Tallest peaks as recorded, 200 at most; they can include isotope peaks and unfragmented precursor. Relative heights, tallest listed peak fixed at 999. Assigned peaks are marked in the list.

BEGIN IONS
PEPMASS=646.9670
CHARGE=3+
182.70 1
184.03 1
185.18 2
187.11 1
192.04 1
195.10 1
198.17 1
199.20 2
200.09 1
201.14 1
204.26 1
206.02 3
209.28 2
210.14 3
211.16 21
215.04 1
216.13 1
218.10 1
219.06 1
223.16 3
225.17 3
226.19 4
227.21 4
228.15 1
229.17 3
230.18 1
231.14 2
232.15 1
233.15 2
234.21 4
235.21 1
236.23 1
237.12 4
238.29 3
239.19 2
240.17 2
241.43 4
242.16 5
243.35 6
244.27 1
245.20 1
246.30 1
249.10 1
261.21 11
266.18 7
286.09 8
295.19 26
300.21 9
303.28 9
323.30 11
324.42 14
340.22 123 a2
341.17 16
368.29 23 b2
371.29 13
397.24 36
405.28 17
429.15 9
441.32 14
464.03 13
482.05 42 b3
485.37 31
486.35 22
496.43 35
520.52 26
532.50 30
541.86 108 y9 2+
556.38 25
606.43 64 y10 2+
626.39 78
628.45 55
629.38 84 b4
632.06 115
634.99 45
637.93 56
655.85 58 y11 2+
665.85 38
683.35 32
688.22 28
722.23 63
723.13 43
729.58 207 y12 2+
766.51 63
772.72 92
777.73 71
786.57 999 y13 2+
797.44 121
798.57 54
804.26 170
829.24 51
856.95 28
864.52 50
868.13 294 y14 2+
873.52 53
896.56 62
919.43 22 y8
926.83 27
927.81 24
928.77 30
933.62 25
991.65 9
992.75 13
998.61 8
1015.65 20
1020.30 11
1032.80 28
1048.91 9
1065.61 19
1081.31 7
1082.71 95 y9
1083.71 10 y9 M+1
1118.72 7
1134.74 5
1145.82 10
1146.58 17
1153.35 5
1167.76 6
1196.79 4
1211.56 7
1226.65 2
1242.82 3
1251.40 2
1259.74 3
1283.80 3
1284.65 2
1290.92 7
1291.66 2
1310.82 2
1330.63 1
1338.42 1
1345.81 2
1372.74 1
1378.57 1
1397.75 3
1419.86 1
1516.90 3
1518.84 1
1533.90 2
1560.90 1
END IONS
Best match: [Carbamidomethyl]-FYNFVEYGVDKDTER, moderate, 70%
Neutral mass: 1937.879 Da

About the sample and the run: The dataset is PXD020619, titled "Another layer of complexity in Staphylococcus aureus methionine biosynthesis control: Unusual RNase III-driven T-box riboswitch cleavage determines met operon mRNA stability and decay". Biological source: Staphylococcus aureus subsp. aureus str. Newman. Conditions of this sample: strain: Newman; material: cells; medium: chemically defined medium without methionine; treatment: methionine addition after methionine deprivation; dose: 10 mM methionine. The sample was digested using trypsin. Low-resolution MS/MS; allow 0.5 m/z on fragment masses.